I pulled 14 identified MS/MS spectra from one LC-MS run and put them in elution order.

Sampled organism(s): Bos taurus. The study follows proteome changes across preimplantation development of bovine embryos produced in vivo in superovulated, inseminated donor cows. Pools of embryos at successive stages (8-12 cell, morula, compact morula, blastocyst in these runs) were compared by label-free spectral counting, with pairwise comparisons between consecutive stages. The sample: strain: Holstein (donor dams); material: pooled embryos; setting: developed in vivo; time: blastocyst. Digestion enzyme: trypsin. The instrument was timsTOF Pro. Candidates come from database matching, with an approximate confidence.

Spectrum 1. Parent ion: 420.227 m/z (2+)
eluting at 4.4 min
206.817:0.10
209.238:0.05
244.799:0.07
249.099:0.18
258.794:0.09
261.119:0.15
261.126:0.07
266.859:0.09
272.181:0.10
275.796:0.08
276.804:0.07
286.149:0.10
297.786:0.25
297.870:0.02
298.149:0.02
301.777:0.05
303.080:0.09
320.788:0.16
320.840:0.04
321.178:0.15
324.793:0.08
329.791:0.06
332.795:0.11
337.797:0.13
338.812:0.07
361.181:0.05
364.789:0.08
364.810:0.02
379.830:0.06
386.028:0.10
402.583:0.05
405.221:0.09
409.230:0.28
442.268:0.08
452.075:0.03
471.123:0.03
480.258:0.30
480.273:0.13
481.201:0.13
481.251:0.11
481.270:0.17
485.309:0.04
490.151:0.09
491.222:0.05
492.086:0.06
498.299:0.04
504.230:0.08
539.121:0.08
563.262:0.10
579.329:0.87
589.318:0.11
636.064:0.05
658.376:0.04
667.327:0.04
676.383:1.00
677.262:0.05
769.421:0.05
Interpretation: YPVAHPR
Reliability: highly likely, 95%
Lower-ranked matches: none in contention
Elemental formula: C39H58N12O9
Theoretical neutral mass: 838.4450 Da
Species: Bos taurus
Measured neutral mass: 838.439 Da
Interpreted peaks: 409.23 [y3], 480.27 [y4], 579.33 [y5], 676.38 [y6], 261.13 [b2], 405.22 [internal PVAH]

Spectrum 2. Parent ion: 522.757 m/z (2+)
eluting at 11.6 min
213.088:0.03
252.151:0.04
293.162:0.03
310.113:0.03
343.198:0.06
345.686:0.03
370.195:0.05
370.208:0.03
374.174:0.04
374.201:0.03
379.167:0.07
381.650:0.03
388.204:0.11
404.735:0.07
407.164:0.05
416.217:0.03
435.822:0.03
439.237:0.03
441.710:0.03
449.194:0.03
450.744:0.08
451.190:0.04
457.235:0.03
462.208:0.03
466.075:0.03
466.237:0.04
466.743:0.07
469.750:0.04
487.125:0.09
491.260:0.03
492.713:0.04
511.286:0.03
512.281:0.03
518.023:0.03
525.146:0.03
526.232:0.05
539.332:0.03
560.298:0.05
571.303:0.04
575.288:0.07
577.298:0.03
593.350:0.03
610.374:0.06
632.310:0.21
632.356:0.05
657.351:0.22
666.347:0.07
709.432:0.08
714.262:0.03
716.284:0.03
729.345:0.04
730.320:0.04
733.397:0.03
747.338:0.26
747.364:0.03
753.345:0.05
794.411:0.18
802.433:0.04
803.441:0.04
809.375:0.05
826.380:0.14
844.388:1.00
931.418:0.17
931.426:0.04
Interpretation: LSPDGHFGSK
Reliability: almost certain, 99%
Lower-ranked matches: none in contention
Elemental formula: C46H69N13O15
Theoretical neutral mass: 1043.5036 Da
Species: Bos taurus
Measured neutral mass: 1043.499 Da
Interpreted peaks: 575.29 [y5], 632.31 [y6], 747.34 [y7], 374.17 [y7++], 844.39 [y8], 931.43 [y9], 730.32 [y7-NH3], 826.38 [y8-H2O], 310.11 [internal DGH], 407.16 [internal PDGH]

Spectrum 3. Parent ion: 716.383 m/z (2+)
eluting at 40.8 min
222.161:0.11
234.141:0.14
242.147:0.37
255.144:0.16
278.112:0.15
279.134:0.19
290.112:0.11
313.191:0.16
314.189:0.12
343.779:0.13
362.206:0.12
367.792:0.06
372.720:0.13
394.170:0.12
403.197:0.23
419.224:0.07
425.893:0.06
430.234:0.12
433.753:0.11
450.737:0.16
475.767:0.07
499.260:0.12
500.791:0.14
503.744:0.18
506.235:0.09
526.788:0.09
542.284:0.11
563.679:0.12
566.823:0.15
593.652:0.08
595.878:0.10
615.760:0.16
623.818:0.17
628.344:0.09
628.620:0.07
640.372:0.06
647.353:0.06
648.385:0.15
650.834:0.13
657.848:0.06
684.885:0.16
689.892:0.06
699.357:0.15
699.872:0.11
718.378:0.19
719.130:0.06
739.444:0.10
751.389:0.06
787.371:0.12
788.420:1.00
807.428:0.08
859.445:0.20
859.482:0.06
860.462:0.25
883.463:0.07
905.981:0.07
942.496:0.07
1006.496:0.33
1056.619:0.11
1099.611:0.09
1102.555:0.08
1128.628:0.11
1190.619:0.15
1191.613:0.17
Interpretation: IQALM(ox)AAANIGQSK
Reliability: almost certain, 99%
Lower-ranked matches: none in contention
Elemental formula: C60H106N18O20S
Theoretical neutral mass: 1430.7551 Da
Species: Bos taurus
Measured neutral mass: 1430.751 Da
Interpreted peaks: 234.14 [y2], 362.21 [y3], 419.22 [y4], 788.42 [y8], 430.23 [y9++], 1006.50 [y10], 503.74 [y10++], 1190.62 [y12], 242.15 [b2], 313.19 [b3], 628.34 [y6-H2O], 942.50 [y10-CH4SO], 1102.56 [y11-NH3], 650.83 [y13-H2O++], 403.20 [internal ALM(ox)A], 1191.61 [y12 isotope]

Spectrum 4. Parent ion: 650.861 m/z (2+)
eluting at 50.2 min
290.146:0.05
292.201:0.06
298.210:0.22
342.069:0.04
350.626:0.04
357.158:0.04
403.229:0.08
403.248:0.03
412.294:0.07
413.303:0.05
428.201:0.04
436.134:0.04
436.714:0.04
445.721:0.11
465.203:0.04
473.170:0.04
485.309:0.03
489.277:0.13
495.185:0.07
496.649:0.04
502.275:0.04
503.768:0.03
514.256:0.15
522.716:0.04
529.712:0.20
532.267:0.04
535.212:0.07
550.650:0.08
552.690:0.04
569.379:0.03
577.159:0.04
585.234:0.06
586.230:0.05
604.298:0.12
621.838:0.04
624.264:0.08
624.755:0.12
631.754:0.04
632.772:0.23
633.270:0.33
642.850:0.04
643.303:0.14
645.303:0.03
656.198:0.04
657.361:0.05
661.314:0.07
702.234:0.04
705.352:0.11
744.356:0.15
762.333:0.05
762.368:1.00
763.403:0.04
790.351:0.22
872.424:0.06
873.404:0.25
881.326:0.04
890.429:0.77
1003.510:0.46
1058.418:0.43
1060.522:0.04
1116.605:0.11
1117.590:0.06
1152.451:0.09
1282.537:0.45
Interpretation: ALLLQGTDSLNR
Reliability: almost certain, 99%
Lower-ranked matches: none in contention
Elemental formula: C55H97N17O19
Theoretical neutral mass: 1299.7147 Da
Species: Bos taurus
Measured neutral mass: 1299.707 Da
Interpreted peaks: 489.28 [y4], 604.30 [y5], 705.35 [y6], 762.37 [y7], 890.43 [y8], 445.72 [y8++], 1003.51 [y9], 1116.61 [y10], 298.21 [b3], 744.36 [y7-H2O], 872.42 [y8-H2O], 873.40 [y8-NH3], 436.71 [y8-H2O++]

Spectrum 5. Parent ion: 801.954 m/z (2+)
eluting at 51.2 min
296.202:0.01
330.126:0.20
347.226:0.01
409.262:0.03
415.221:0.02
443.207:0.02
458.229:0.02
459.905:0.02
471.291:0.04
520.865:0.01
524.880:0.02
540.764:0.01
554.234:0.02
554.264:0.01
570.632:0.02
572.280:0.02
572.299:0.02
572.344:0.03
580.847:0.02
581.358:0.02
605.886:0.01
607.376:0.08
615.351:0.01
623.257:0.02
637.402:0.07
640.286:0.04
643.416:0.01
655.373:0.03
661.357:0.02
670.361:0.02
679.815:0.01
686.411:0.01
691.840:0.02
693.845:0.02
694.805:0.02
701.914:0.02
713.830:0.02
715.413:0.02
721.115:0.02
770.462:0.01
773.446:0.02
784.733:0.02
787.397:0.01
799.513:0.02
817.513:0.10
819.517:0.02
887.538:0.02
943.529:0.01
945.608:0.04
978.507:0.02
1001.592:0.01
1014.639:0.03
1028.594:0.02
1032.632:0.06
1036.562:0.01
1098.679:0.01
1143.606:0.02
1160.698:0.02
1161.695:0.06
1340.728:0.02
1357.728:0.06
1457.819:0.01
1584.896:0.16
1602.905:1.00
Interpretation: EAEIQSKPIFITVK
Reliability: almost certain, 99%
Lower-ranked matches: none in contention
Elemental formula: C74H123N17O22
Theoretical neutral mass: 1601.9029 Da
Species: Bos taurus
Measured neutral mass: 1601.893 Da
Interpreted peaks: 347.23 [y3], 607.38 [y5], 817.51 [y7], 409.26 [y7++], 945.61 [y8], 1032.63 [y9], 1160.70 [y10], 580.85 [y10++], 637.40 [y11++], 701.91 [y12++], 330.13 [b3], 443.21 [b4], 1143.61 [b10], 572.30 [b10++], 1357.73 [b12], 799.51 [y7-H2O], 1014.64 [y9-H2O], 572.34 [y10-NH3++], 554.23 [b5-NH3], 640.29 [b6-H2O], 978.51 [b9-H2O], 1340.73 [b12-NH3], 670.36 [b12-H2O++], 1602.91 [prec], 471.29 [internal PIFI]

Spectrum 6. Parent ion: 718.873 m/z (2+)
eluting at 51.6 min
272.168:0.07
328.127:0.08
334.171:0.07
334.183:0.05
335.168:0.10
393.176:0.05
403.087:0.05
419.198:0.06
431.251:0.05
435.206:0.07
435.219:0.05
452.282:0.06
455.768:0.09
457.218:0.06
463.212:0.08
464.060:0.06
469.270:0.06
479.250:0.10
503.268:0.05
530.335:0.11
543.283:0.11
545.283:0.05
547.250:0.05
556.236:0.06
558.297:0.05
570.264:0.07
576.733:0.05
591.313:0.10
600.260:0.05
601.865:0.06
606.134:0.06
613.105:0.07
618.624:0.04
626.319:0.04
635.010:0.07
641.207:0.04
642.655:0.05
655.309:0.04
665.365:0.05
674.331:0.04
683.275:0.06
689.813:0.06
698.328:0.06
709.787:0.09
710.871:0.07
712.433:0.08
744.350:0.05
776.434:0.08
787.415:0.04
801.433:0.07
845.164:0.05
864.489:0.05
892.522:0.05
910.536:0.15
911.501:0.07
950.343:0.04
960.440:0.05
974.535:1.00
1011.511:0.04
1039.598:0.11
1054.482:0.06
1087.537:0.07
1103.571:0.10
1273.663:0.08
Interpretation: YGIEPTM(ox)VVQGVK
Reliability: highly likely, 90%
Lower-ranked matches: none in contention
Elemental formula: C64H105N15O20S
Theoretical neutral mass: 1435.7381 Da
Species: Bos taurus
Measured neutral mass: 1435.731 Da
Interpreted peaks: 431.25 [y4], 530.34 [y5], 776.43 [y7], 974.54 [y9], 1103.57 [y10], 1273.66 [y12], 334.17 [b3], 463.21 [b4], 712.43 [y7-CH4SO], 910.54 [y9-CH4SO], 479.25 [y9-NH3++], 543.28 [y10-H2O++], 744.35 [b7-CH4SO], 435.22 [a4]

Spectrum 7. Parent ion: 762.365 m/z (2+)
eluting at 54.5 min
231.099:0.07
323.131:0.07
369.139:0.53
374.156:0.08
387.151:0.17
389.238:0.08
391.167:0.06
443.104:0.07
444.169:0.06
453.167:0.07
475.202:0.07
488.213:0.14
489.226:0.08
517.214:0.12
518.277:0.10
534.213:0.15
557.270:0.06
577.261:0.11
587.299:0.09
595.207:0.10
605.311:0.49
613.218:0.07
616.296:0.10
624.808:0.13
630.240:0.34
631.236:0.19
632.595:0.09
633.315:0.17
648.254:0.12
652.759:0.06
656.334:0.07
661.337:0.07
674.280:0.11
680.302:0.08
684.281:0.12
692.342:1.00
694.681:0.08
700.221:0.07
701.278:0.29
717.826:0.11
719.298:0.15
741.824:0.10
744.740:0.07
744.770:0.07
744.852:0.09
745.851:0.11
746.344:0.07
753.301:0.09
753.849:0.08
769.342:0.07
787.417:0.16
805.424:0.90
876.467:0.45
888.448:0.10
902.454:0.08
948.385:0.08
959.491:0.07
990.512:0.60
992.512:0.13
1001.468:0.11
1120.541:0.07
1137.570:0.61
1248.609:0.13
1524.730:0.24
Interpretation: EEQFNALSSELEK
Reliability: almost certain, 99%
Lower-ranked matches: none in contention
Elemental formula: C65H102N16O26
Theoretical neutral mass: 1522.7151 Da
Species: Bos taurus
Measured neutral mass: 1522.715 Da
Interpreted peaks: 389.24 [y3], 518.28 [y4], 605.31 [y5], 692.34 [y6], 805.42 [y7], 876.47 [y8], 990.51 [y9], 1137.57 [y10], 633.32 [y11++], 387.15 [b3], 534.21 [b4], 648.25 [b5], 719.30 [b6], 587.30 [y5-H2O], 787.42 [y7-H2O], 1120.54 [y10-NH3], 1248.61 [y11-NH3], 624.81 [y11-NH3++], 369.14 [b3-H2O], 630.24 [b5-H2O], 631.24 [b5-NH3], 701.28 [b6-H2O], 231.10 [a2], 753.85 [prec-NH3++]

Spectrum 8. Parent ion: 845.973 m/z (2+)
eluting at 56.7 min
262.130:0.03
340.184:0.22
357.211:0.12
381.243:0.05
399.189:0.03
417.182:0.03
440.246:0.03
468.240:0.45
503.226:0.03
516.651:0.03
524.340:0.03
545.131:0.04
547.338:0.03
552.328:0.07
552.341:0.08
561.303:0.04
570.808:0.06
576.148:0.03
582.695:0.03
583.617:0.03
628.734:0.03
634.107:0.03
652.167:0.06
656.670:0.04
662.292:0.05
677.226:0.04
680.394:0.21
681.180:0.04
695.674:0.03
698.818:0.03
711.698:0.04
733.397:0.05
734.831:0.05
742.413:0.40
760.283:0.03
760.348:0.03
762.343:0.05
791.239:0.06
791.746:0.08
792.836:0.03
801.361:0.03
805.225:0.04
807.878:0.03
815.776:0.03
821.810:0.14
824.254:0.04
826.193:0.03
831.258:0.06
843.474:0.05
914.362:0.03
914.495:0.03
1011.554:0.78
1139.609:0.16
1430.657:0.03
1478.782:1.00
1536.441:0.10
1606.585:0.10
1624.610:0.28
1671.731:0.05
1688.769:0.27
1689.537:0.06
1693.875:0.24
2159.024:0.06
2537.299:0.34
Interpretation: LVPEIQPATPAVSNVR
Reliability: highly likely, 90%
Lower-ranked matches: none in contention
Elemental formula: C75H127N21O23
Theoretical neutral mass: 1689.9414 Da
Species: Bos taurus
Measured neutral mass: 1689.931 Da
Interpreted peaks: 742.41 [y7], 843.47 [y8], 914.50 [y9], 1011.55 [y10], 1139.61 [y11], 1478.78 [y14], 552.34 [b5], 680.39 [b6], 561.30 [y11-H2O++], 524.34 [a5], 340.18 [internal PEI], 468.24 [internal PEIQ]

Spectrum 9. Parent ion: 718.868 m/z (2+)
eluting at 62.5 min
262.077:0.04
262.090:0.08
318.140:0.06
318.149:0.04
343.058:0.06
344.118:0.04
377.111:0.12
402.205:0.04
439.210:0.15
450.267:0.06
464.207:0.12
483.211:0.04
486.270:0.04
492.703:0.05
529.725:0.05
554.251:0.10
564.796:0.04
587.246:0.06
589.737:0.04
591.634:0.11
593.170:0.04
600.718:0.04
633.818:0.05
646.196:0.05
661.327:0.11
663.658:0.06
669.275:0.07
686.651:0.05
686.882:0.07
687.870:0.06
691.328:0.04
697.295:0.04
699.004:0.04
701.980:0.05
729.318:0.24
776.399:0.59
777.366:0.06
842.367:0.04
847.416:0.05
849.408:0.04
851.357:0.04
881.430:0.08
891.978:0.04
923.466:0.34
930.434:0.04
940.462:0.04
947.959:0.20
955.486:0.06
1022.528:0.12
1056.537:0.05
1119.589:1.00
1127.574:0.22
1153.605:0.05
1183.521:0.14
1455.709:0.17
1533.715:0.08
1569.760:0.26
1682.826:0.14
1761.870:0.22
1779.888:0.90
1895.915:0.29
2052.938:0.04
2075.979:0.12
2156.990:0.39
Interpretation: LGM(ox)PVFPSAAQFR
Reliability: highly likely, 90%
Lower-ranked matches: none in contention
Elemental formula: C66H101N17O17S
Theoretical neutral mass: 1435.7282 Da
Species: Bos taurus
Measured neutral mass: 1435.721 Da
Interpreted peaks: 776.40 [y7], 923.47 [y8], 1022.53 [y9], 1119.59 [y10], 633.82 [y11++], 318.15 [b3], 661.33 [b6], 450.27 [b5-CH4SO]

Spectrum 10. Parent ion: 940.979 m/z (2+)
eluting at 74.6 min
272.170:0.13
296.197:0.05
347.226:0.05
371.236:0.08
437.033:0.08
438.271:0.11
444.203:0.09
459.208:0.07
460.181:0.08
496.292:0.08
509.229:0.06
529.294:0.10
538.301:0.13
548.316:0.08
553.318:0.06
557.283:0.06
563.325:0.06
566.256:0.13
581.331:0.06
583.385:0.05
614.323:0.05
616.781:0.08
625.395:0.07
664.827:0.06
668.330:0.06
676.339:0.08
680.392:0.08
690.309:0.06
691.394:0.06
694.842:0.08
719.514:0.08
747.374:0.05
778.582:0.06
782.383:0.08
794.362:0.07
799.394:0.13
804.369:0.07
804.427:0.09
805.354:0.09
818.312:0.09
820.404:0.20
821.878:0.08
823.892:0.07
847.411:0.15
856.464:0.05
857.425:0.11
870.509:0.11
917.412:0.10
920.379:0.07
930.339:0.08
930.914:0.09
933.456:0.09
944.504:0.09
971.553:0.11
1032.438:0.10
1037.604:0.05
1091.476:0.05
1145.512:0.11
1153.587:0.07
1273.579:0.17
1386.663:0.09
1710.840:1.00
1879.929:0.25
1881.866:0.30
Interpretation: GLPLNIQIDTYSYNNR
Reliability: highly likely, 90%
Lower-ranked matches: none in contention
Elemental formula: C83H129N23O27
Theoretical neutral mass: 1879.9428 Da
Species: Bos taurus
Measured neutral mass: 1879.943 Da
Interpreted peaks: 917.41 [y7], 1032.44 [y8], 1145.51 [y9], 1273.58 [y10], 1386.66 [y11], 1710.84 [y14], 847.41 [y14-NH3++], 438.27 [internal LPLN]

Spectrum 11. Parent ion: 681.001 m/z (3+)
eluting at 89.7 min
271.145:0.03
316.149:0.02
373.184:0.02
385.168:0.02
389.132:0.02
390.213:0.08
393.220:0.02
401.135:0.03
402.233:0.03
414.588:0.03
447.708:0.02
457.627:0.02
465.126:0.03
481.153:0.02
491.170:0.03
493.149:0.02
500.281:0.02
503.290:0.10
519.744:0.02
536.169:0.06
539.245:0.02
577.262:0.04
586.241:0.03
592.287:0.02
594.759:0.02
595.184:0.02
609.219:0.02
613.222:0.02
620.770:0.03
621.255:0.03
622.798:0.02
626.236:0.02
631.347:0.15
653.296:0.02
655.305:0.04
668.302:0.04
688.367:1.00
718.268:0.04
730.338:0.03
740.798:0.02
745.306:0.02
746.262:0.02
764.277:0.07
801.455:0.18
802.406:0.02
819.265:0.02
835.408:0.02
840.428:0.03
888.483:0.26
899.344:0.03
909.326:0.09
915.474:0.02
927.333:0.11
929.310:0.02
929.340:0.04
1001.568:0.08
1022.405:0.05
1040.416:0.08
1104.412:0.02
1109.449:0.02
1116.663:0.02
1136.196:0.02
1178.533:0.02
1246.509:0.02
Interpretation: SDADM(ox)LDYLLSLGQISQR
Reliability: almost certain, 99%
Lower-ranked matches: none in contention
Elemental formula: C86H141N23O32S
Theoretical neutral mass: 2039.9834 Da
Species: Bos taurus
Measured neutral mass: 2039.981 Da
Interpreted peaks: 390.21 [y3], 503.29 [y4], 631.35 [y5], 688.37 [y6], 801.46 [y7], 888.48 [y8], 1001.57 [y9], 389.13 [b4], 536.17 [b5], 764.28 [b7], 927.33 [b8], 1040.42 [b9], 373.18 [y3-NH3], 746.26 [b7-H2O], 909.33 [b8-H2O], 1022.41 [b9-H2O], 899.34 [a8]

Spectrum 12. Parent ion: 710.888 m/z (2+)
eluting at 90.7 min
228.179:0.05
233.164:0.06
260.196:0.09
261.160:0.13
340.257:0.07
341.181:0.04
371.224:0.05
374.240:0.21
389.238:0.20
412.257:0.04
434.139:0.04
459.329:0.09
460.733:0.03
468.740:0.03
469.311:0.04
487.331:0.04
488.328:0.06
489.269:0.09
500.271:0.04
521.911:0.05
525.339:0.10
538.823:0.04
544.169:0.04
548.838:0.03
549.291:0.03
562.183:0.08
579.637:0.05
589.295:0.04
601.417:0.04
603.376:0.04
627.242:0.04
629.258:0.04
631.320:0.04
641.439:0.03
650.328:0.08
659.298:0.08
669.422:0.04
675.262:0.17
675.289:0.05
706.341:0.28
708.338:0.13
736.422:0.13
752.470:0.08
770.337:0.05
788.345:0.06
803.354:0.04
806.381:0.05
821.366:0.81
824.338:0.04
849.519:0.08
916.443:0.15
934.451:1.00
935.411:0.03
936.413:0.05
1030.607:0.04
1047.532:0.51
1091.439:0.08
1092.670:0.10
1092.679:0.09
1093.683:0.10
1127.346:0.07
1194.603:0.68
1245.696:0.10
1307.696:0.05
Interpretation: ILFILDGMEELK
Reliability: almost certain, 99%
Lower-ranked matches: none in contention
Elemental formula: C66H109N13O19S
Theoretical neutral mass: 1419.7683 Da
Species: Bos taurus
Measured neutral mass: 1419.761 Da
Interpreted peaks: 260.20 [y2], 389.24 [y3], 706.34 [y6], 821.37 [y7], 934.45 [y8], 1047.53 [y9], 1194.60 [y10], 1307.70 [y11], 374.24 [b3], 371.22 [y3-H2O], 500.27 [y4-H2O], 803.35 [y7-H2O], 916.44 [y8-H2O], 589.30 [y10-NH3++], 469.31 [b4-H2O], 233.16 [internal LF-CO], 261.16 [internal LF], 489.27 [internal FILD]

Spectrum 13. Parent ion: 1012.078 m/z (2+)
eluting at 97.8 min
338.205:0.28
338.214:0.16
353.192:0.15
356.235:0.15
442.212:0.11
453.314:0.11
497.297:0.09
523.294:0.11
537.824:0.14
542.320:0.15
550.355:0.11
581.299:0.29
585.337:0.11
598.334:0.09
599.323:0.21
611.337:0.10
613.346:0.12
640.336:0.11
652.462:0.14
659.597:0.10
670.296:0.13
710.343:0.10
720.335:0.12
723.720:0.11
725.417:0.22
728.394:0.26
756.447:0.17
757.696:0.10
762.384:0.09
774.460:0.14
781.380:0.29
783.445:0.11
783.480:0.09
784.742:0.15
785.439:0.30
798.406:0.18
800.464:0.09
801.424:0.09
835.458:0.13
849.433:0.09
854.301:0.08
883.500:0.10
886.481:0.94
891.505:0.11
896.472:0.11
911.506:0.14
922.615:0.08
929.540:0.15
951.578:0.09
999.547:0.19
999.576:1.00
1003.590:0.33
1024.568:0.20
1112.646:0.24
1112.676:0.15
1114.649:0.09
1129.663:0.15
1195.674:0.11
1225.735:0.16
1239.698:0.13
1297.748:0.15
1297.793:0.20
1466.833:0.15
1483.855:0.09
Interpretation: QLLWGEALLITPVLEAEK
Reliability: highly likely, 90%
Lower-ranked matches: none in contention
Elemental formula: C95H155N21O27
Theoretical neutral mass: 2022.1401 Da
Species: Bos taurus
Measured neutral mass: 2022.141 Da
Interpreted peaks: 785.44 [y7], 886.48 [y8], 999.58 [y9], 1112.65 [y10], 1225.74 [y11], 891.51 [y16++], 598.33 [b5], 798.41 [b7], 911.51 [b8], 1024.57 [b9], 338.21 [b3-NH3], 523.29 [b4-H2O], 581.30 [b5-NH3], 710.34 [b6-NH3], 781.38 [b7-NH3], 883.50 [a8]

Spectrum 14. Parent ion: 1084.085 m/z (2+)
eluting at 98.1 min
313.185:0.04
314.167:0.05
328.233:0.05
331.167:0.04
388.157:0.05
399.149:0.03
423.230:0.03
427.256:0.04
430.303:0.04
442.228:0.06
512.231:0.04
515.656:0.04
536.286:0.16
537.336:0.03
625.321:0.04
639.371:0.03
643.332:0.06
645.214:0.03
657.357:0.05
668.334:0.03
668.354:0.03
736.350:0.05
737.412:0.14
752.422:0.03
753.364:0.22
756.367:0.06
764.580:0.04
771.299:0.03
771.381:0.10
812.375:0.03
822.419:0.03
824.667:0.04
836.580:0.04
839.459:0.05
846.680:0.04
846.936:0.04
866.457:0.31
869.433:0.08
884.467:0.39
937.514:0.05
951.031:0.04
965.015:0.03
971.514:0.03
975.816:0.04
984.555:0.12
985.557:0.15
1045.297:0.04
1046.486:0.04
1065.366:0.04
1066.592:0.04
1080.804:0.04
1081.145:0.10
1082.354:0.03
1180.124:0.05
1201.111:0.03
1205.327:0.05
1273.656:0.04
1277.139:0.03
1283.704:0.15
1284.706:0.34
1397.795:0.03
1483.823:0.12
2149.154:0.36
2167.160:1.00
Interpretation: QLLAEESLPTTPFYFLLGK
Reliability: highly likely, 90%
Lower-ranked matches: none in contention
Elemental formula: C104H159N21O29
Theoretical neutral mass: 2166.1613 Da
Species: Bos taurus
Measured neutral mass: 2166.155 Da
Interpreted peaks: 430.30 [y4], 984.56 [y8], 1283.70 [y11], 1483.82 [y13], 771.38 [b7], 884.47 [b8], 866.46 [b8-H2O], 2167.16 [prec], 427.26 [internal LLAE], 985.56 [y8 isotope]